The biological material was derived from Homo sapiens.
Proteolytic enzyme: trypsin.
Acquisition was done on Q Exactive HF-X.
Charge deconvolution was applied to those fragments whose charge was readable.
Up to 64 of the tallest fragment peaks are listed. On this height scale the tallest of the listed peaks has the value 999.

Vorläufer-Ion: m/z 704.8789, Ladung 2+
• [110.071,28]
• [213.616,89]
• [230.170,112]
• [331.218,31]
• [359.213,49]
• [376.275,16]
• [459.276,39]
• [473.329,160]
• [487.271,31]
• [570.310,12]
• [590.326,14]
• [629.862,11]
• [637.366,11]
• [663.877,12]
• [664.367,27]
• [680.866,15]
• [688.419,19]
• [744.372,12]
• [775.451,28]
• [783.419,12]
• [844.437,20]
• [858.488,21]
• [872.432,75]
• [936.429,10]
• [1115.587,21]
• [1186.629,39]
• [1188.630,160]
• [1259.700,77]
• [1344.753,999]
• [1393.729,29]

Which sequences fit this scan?
1) (tmt)-EQM(ox)SSQPK(tmt) (high, 99%)

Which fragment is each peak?
473.329 [y2], 230.170 [intact tag], 872.432 [b6-CH4SO], 359.213 [b1], 459.276 [a2], 331.218 [a1], 487.271 [b2], 775.451 [y5], 858.488 [y6-CH4SO], 688.419 [y4], 376.275 [y1], 744.372 [b5-CH4SO], 570.310 [b3-CH4SO], 936.429 [b6]

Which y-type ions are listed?
y1, y2, y4 and y5.

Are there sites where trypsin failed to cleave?
It has none.

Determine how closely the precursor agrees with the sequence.
Error -0.1 ppm vs. calculated m/z 704.8790.

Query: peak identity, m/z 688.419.
The peak at m/z 688.419 is the ion y4, which here means the last 4 residues (SQPK), charge 1+.